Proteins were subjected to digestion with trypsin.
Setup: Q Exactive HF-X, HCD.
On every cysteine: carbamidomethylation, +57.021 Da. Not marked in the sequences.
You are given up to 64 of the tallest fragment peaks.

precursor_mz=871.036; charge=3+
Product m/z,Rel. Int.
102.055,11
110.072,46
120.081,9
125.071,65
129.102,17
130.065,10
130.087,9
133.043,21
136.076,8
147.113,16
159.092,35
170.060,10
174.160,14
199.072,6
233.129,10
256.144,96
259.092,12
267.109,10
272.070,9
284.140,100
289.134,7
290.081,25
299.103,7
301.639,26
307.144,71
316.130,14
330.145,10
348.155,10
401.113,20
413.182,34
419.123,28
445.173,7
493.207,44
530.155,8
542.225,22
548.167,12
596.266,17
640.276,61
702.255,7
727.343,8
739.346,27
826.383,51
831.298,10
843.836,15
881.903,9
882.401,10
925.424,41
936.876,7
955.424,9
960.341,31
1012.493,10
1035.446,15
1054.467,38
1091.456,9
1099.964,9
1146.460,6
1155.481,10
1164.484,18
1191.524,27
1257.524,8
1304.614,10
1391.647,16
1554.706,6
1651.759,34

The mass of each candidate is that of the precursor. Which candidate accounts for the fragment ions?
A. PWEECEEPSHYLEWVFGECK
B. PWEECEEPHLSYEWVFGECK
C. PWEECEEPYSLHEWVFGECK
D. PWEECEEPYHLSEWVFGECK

C (PWEECEEPYSLHEWVFGECK). The number of matched b and y ions is 23 for A, 23 for B, 27 for C and 24 for D.

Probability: 99%
Ions assigned: 147.113 is y1, 307.144 is y2, 493.207 is y4, 640.276 is y5, 739.346 is y6, 925.424 is y7, 1054.467 is y8, 1191.524 is y9, 596.266 is y9++, 1304.614 is y10, 1391.647 is y11, 1554.706 is y12, 1651.759 is y13, 826.383 is y13++, 955.424 is y15++, 1035.446 is y16++, 1099.964 is y17++, 1164.484 is y18++, 1257.524 is y19++, 284.140 is b2, 413.182 is b3, 542.225 is b4, 702.255 is b5, 831.298 is b6, 960.341 is b7, 843.836 is b13++, 936.876 is b14++, 129.102 is y1-H2O, 130.087 is y1-NH3, 289.134 is y2-H2O, 881.903 is y14-H2O++, 1091.456 is y17-NH3++, 1155.481 is y18-H2O++, 256.144 is a2, 259.092 is internal EE, 267.109 is internal HE, 272.070 is internal EC-H2O, 290.081 is internal EC, 316.130 is internal WE, 330.145 is internal PYS-H2O, 348.155 is internal PYS, 401.113 is internal EEC-H2O, 419.123 is internal EEC, 445.173 is internal WEE, 548.167 is internal EECE, 727.343 is internal PYSLHE, 102.055 is imm E, 110.072 is imm H, 120.081 is imm F, 133.043 is imm C(cam), 136.076 is imm Y, 159.092 is imm W, 882.401 is y14-H2O++ isotope